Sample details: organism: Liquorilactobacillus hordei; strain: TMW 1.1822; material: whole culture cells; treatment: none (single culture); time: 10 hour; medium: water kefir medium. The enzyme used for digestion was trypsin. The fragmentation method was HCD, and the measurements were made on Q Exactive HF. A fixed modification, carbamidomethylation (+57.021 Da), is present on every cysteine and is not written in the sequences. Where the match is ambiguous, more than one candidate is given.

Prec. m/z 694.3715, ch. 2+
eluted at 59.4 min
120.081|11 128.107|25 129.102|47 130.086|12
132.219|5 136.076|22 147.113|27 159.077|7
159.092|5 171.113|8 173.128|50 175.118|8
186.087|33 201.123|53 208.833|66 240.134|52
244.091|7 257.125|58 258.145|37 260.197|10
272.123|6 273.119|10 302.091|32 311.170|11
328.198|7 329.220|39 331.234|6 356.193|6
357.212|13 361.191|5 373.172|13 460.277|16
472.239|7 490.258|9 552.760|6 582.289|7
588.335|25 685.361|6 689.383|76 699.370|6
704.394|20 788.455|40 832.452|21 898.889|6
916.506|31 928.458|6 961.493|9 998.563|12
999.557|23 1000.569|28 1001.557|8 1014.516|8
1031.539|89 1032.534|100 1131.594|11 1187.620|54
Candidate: VTGVDQVTQEAIK 0.99
PTMs: none | Calculated monoisotopic mass: 1386.7355 Da | Matched intensity: 56% | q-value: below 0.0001 | Precursor neutral mass: 1386.728 Da
Peak assignments:
147.113,y1
260.197,y2
331.234,y3
460.277,y4
588.335,y5
689.383,y6
788.455,y7
916.506,y8
1031.539,y9
1187.620,y11
201.123,b2
258.145,b3
357.212,b4
472.239,b5
699.370,b7
129.102,y1-H2O
130.086,y1-NH3
1014.516,y9-NH3
240.134,b3-H2O
582.289,b6-H2O
173.128,a2
329.220,a4
159.077,int TG
244.091,int DQ
272.123,int GVD
373.172,int TGVD
Further peaks fit a co-eluting peptide: ANAVAEQTLSEVR, 2+, precursor 694.36. Ions: y1 175.118, b2 186.087, b3 257.125, b4 356.193, y6 704.394, y7 832.452, y8 961.493, y9 1032.534, y10 1131.594